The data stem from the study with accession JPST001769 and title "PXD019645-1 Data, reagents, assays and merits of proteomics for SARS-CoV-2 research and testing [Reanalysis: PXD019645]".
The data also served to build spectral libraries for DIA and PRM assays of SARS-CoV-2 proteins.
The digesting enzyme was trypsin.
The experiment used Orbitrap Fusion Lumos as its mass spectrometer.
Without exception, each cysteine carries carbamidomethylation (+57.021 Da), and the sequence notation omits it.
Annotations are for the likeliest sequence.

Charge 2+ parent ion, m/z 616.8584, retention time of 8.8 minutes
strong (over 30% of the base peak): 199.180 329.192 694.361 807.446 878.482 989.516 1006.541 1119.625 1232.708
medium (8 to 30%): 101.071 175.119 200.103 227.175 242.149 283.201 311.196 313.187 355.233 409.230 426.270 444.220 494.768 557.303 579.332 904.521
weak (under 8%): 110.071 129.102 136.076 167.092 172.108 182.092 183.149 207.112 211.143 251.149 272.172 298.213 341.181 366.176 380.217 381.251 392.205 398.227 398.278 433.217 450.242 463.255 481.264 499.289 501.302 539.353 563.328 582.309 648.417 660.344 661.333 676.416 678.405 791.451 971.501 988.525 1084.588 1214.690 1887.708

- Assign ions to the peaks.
    329.192 y3
  694.361 y6
  878.482 y8
  1006.541 y9
  989.516 y9-17
  807.446 y7
  1232.708 prec
  199.180 a2
  1119.625 y10
  557.303 y5
  355.233 b3
  494.768 y9-18^2
  426.270 b4
  101.071 immonium Q
  444.220 y4
  227.175 b2
  313.187 int. LQA
  242.149 int. LQ
  175.119 y1
  904.521 b8
  200.103 int. QA
  110.071 immonium H
  251.149 int. LH
  676.416 b6
  172.108 int. QA-28
  648.417 a6
  366.176 int. HID
  272.172 y2
  539.353 b5
  398.278 a4
  988.525 y9-18
  450.242 int. QALH

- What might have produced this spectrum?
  {"LLQALHIDGPR": 0.99}

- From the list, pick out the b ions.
  b2, b3, b4, b5, b6 and b8.

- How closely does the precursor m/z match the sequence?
  Expected m/z 616.8591; deviation -1.2 ppm.